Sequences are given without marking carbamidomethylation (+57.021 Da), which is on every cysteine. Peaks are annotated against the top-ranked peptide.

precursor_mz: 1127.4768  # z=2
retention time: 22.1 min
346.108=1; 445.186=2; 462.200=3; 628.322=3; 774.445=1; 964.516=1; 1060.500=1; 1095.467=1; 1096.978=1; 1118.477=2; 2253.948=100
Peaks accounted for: parent+ (2253.948) | b5+ (462.200) | y7+ (628.322) | parent-H2O++ (1118.477)
Likeliest peptide: GGM(+15.99)TVCDTCGAQSERPGPVAST
Est. probability: 60%
Neutral mass: 2252.939 Da

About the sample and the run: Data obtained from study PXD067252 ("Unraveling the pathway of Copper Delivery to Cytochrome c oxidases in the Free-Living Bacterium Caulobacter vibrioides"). This one is from Caulobacter vibrioides NA1000. The study examines how Caulobacter vibrioides delivers copper to its aa3-type and cbb3-type cytochrome c oxidases, including the roles of the FixI ATPase, the PccA chaperone, CtaG and the outer membrane receptor TccA. Label-free proteomics compared whole-cell proteomes of wild type and Cu-trafficking or oxidase mutants, and of cells grown aerobically or microaerobically in PYE medium. Sample conditions: strain: NA1000; material: whole cells. Proteins were digested with trypsin. Acquisition was done on timsTOF Pro.